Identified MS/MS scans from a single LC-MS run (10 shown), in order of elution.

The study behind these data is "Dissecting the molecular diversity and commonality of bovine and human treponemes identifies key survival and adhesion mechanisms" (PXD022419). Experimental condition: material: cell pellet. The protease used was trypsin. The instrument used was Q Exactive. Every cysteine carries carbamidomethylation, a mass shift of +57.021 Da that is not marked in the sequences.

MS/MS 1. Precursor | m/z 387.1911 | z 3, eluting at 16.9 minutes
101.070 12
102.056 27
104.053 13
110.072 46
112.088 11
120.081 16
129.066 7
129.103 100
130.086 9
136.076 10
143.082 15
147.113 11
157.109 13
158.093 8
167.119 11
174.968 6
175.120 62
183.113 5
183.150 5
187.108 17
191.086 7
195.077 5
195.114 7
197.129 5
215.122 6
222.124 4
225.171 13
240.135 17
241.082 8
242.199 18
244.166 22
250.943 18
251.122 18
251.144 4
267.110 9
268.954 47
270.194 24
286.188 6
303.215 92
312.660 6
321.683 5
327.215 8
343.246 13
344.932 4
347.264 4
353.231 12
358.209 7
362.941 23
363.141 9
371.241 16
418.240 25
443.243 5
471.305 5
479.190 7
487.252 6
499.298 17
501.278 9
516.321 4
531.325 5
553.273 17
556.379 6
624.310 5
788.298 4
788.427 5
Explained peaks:
147.113 → y1
244.166 → y2
358.209 → y3
487.252 → y4
624.310 → y5
312.660 → y5 2+
129.103 → y1-H2O
130.086 → y1-NH3
102.056 → imm E
104.053 → imm M
110.072 → imm H
120.081 → imm F
Call: KMFEHENPK
Confidence: 90%
Residues whose order the peaks leave open: K1-E4

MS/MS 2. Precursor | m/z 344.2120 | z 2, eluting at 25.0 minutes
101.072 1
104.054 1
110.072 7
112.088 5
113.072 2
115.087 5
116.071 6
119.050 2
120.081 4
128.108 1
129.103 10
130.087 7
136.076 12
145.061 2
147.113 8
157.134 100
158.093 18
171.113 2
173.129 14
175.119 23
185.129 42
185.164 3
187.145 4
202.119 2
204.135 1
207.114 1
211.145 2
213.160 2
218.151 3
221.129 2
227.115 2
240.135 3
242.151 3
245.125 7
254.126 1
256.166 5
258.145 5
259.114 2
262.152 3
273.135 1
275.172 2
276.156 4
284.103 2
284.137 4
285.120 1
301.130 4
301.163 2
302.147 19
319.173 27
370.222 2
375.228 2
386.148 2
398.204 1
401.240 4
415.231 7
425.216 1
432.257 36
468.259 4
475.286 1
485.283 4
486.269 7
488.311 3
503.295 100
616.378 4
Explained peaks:
175.119 → y1
262.152 → y2
319.173 → y3
432.257 → y4
503.295 → y5
616.378 → y6
185.129 → b2
256.166 → b3
158.093 → y1-NH3
245.125 → y2-NH3
301.163 → y3-H2O
302.147 → y3-NH3
415.231 → y4-NH3
485.283 → y5-H2O
486.269 → y5-NH3
157.134 → a2
145.061 → internal GS
171.113 → internal LG
240.135 → internal LGS-H2O
242.151 → internal ALG
258.145 → internal LGS
112.088 → imm R-NH3
Call: ALALGSR
Confidence: 98%
Residues whose order the peaks leave open: none

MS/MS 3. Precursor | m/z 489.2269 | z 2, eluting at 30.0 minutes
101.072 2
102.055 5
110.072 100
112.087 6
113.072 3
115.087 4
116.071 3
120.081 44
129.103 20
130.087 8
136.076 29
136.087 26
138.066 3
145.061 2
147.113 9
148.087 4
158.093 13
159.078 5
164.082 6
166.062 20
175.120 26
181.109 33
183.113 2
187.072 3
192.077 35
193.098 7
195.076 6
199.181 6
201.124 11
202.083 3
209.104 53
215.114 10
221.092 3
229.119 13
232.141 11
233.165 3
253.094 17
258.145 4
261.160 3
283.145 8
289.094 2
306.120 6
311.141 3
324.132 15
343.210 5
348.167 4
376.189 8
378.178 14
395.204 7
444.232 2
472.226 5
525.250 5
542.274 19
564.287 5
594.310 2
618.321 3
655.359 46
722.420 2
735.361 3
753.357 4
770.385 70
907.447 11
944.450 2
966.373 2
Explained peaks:
175.120 → y1
232.141 → y2
564.287 → y5
158.093 → y1-NH3
215.114 → y2-NH3
195.076 → b2-H2O
101.072 → imm Q
112.087 → imm R-NH3
120.081 → imm F
Call: (pyro)-QTGGSGQFGR
Confidence: 90%
Residues whose order the peaks leave open: Q1-S5, G6-F8
Likely interfering peptide: AHDLFYGR [z=2] - b2 209.104, b3 324.132, y3 395.204, y4 542.274, y5 655.359, y6 770.385, y7 907.447

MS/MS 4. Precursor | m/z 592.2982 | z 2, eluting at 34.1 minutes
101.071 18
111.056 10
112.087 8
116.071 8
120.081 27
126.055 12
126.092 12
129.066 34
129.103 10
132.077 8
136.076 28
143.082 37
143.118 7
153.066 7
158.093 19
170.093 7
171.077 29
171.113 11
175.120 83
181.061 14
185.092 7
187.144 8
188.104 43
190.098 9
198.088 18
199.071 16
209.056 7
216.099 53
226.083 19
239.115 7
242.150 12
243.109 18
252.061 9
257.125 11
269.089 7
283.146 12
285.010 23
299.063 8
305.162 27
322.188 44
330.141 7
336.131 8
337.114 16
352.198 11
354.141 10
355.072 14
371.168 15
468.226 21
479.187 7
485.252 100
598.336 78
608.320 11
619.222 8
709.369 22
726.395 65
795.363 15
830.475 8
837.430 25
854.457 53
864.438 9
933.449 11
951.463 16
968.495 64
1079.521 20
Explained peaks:
175.120 → y1
322.188 → y2
485.252 → y3
598.336 → y4
726.395 → y5
854.457 → y6
968.495 → y7
216.099 → b2
330.141 → b3
158.093 → y1-NH3
305.162 → y2-NH3
468.226 → y3-NH3
709.369 → y5-NH3
837.430 → y6-NH3
951.463 → y7-NH3
198.088 → b2-H2O
199.071 → b2-NH3
188.104 → a2
242.150 → internal QI
243.109 → internal NQ
257.125 → internal QQ
371.168 → internal NQQ
101.071 → imm Q
112.087 → imm R-NH3
120.081 → imm F
136.076 → imm Y
Call: NTNQQIYFR
Confidence: 99%
Residues whose order the peaks leave open: N1-T2

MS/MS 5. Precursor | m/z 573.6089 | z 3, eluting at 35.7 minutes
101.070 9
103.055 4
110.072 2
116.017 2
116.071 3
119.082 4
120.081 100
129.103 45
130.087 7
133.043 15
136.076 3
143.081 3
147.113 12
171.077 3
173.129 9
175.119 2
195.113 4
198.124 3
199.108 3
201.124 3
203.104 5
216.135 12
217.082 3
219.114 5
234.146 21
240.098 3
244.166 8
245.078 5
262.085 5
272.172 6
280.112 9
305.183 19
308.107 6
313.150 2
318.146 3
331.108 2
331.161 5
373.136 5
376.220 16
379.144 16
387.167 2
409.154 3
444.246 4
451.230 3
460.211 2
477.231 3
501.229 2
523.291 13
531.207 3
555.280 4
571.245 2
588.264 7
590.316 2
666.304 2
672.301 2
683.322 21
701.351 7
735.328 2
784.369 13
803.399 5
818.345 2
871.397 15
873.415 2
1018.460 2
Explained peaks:
147.113 → y1
234.146 → y2
305.183 → y3
376.220 → y4
523.291 → y5
683.322 → y6
784.369 → y7
871.397 → y8
201.124 → b2
444.246 → b4
701.351 → b6
672.301 → b11 2+
129.103 → y1-H2O
130.087 → y1-NH3
216.135 → y2-H2O
501.229 → y9-NH3 2+
555.280 → b5-H2O
173.129 → a2
143.081 → internal AA
217.082 → internal DE-CO
219.114 → internal FA
245.078 → internal DE
262.085 → internal TC
280.112 → internal CF-CO
308.107 → internal CF
313.150 → internal SKD-H2O
331.161 → internal SKD
373.136 → internal DEQ
379.144 → internal CFA
409.154 → internal TCF
101.070 → imm Q
120.081 → imm F
133.043 → imm C(cam)
Call: LSKDEQFSTCFAASK
Confidence: 99%
Residues whose order the peaks leave open: L1-S2, K3-D4, E5-Q6

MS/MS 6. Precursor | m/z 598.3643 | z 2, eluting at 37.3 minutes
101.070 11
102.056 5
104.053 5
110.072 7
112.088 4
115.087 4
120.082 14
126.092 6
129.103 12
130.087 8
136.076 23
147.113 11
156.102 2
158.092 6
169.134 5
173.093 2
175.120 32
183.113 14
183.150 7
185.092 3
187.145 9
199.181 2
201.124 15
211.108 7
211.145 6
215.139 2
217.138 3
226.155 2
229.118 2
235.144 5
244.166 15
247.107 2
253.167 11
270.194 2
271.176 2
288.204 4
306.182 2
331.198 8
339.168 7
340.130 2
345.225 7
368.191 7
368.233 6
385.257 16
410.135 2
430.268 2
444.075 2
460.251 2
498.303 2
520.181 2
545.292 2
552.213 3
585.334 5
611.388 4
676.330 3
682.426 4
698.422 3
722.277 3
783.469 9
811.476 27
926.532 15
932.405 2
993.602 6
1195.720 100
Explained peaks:
175.120 → y1
288.204 → y2
385.257 → y3
585.334 → y5
698.422 → y6
926.532 → y8
270.194 → b2
498.303 → b4
611.388 → b5
682.426 → b6
811.476 → b7
158.092 → y1-NH3
271.176 → y2-NH3
368.233 → y3-NH3
253.167 → b2-NH3
368.191 → b3-NH3
783.469 → a7
1195.720 → prec
102.056 → imm E
112.088 → imm R-NH3
Call: IRDIIAEPIR
Confidence: 99%
Residues whose order the peaks leave open: I1-R2, D3-I4

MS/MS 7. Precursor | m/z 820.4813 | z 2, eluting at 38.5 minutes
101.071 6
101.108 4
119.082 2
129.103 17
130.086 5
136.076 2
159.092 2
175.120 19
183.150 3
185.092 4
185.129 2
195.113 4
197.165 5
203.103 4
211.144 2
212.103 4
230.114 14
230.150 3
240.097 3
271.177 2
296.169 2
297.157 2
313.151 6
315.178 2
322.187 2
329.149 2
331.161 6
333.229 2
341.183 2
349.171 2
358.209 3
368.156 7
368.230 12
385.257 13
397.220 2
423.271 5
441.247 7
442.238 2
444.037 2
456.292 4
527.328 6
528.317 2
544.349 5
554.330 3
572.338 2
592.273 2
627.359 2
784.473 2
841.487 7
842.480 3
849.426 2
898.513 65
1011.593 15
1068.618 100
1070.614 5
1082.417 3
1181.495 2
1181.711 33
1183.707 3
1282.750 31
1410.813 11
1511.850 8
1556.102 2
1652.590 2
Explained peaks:
175.120 → y1
385.257 → y3
456.292 → y4
527.328 → y5
784.473 → y8
841.487 → y9
898.513 → y10
1011.593 → y11
1068.618 → y12
1181.711 → y13
1282.750 → y14
1410.813 → y15
1511.850 → y16
230.150 → b2
358.209 → b3
572.338 → b5
271.177 → y2-NH3
368.230 → y3-NH3
341.183 → b3-NH3
441.247 → b4-H2O
442.238 → b4-NH3
554.330 → b5-H2O
101.108 → a1
544.349 → a5
183.150 → internal PL-CO
211.144 → internal PL
212.103 → internal TQ-H2O
230.114 → internal TQ
313.151 → internal TQT-H2O
331.161 → internal TQT
101.071 → imm Q
Call: KTQTIGIGGGTVAAPLR
Confidence: 99%
Residues whose order the peaks leave open: G10-V12, P15-L16

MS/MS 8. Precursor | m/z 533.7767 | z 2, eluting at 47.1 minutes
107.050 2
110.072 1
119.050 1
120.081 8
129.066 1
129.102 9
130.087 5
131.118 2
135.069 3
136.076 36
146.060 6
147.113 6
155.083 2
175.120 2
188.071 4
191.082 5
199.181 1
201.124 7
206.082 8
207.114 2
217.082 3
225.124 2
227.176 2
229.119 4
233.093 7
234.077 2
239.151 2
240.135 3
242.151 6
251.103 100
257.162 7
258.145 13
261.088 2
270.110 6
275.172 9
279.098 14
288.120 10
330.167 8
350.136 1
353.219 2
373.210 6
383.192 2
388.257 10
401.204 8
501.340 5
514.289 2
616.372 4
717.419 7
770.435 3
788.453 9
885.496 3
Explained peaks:
147.113 → y1
275.172 → y2
388.257 → y3
501.340 → y4
616.372 → y5
717.419 → y6
788.453 → y7
279.098 → b2
350.136 → b3
129.102 → y1-H2O
130.087 → y1-NH3
257.162 → y2-H2O
258.145 → y2-NH3
261.088 → b2-H2O
251.103 → a2
199.181 → internal IL-CO
201.124 → internal DI-CO
217.082 → internal TD
227.176 → internal IL
229.119 → internal DI
242.151 → internal LQ
270.110 → internal ATD-H2O
288.120 → internal ATD
330.167 → internal TDI
401.204 → internal ATDI
136.076 → imm Y
Call: DYATDILQK
Confidence: 99%
Residues whose order the peaks leave open: D1-Y2

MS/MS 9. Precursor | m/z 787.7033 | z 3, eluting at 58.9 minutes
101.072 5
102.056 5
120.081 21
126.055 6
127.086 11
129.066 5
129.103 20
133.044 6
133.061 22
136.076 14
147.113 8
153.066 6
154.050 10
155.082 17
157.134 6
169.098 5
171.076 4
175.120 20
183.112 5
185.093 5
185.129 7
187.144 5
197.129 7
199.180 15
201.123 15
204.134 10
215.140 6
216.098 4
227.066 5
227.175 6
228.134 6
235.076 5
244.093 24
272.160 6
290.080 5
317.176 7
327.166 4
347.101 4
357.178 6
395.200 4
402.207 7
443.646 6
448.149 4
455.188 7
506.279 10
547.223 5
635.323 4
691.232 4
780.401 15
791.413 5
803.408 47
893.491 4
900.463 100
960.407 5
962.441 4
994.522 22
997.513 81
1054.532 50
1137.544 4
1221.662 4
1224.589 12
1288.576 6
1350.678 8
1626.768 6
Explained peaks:
175.120 → y1
506.279 → y4
635.323 → y5
803.408 → y7
402.207 → y7 2+
900.463 → y8
997.513 → y9
1054.532 → y10
244.093 → b2
691.232 → b6
960.407 → b9
227.066 → b2-NH3
216.098 → a2
127.086 → internal GP-CO
155.082 → internal GP
157.134 → internal AI-CO
169.098 → internal PA
183.112 → internal IS-H2O
185.129 → internal AI
201.123 → internal IS
235.076 → internal SM(ox)
272.160 → internal AIS
290.080 → internal CE
347.101 → internal GCE
448.149 → internal TGCE
101.072 → imm Q
102.056 → imm E
133.044 → imm C(cam)
Call: DQTGCEVVAISM(ox)GPPPAESMLR
Confidence: 90%
Residues whose order the peaks leave open: D1-Q2, T3-E6, V7-A9, I10-M12, P16-A17, S19-L21

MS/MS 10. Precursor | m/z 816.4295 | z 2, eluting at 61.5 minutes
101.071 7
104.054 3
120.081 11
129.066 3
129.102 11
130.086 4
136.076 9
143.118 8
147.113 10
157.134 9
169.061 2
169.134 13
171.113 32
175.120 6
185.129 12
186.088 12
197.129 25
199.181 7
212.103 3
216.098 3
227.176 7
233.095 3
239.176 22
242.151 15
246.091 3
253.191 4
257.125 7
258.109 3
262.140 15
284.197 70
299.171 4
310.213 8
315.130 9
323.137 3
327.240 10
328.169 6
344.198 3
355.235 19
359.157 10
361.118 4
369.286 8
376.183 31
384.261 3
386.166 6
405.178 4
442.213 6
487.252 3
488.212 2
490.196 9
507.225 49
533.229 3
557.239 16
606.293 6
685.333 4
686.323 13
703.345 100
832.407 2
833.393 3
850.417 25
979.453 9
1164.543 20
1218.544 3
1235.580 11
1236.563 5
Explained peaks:
147.113 → y1
262.140 → y2
376.183 → y3
507.225 → y4
606.293 → y5
703.345 → y6
850.417 → y7
979.453 → y8
1164.543 → y10
1235.580 → y11
171.113 → b2
284.197 → b3
129.102 → y1-H2O
130.086 → y1-NH3
359.157 → y3-NH3
490.196 → y4-NH3
685.333 → y6-H2O
686.323 → y6-NH3
832.407 → y7-H2O
833.393 → y7-NH3
1218.544 → y11-NH3
143.118 → a2
129.066 → internal AG
157.134 → internal LA-CO
169.134 → internal PV-CO
185.129 → internal LA
186.088 → internal GQ
197.129 → internal PV
199.181 → internal LL-CO
227.176 → internal LL
242.151 → internal LAG
246.091 → internal MN
257.125 → internal AGQ
258.109 → internal QE
315.130 → internal GQE
328.169 → internal PVM
344.198 → internal FPV
355.235 → internal GLLA
361.118 → internal MND
386.166 → internal AGQE
405.178 → internal QEF
442.213 → internal PVMN
557.239 → internal PVMND
101.071 → imm Q
104.054 → imm M
120.081 → imm F
Call: IGLLAGQEFPVMNDK
Confidence: 99%
Residues whose order the peaks leave open: I1-G2, G6-Q7